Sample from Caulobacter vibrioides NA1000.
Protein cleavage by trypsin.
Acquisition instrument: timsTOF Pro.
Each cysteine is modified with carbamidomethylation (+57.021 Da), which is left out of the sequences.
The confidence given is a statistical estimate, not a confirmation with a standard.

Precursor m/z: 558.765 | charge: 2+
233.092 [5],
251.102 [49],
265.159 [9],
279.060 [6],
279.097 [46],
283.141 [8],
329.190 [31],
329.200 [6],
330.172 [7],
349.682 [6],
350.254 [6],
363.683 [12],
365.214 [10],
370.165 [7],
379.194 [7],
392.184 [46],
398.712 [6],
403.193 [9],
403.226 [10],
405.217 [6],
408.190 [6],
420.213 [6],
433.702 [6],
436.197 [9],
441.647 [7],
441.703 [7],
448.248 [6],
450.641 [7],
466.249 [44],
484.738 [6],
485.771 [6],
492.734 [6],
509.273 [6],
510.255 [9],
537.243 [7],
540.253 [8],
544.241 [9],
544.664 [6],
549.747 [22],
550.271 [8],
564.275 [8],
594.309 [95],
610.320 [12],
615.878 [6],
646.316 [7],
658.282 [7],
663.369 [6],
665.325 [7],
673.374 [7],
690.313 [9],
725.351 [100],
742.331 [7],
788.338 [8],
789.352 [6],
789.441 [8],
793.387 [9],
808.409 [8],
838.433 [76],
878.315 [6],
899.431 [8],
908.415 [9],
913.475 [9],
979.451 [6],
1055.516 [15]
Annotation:
329.19 → y3 +PGR
466.25 → y4 +H
594.31 → y5 +Q
725.35 → y6 +M
838.43 → y7 +L
279.10 → b2 +DY
392.18 → b3 +L
788.34 → b6 +MQH
492.73 → y8-NH3²⁺
251.10 → a2
Likeliest peptide: DYLMQHPGR [confident]
Modified residues: none
Molecular formula: C48H73N15O14S
Cleavages seen: 5 of 8
Protein match: Phosphate regulon transcriptional regulatory protein PhoB (phoB, A0A0H3C4Z4)
Location: 164-172
Neutral mass: 1115.515 Da
Cleavage: one end was not made by the enzyme
Order taken from the database: D1-Y2, P7-R9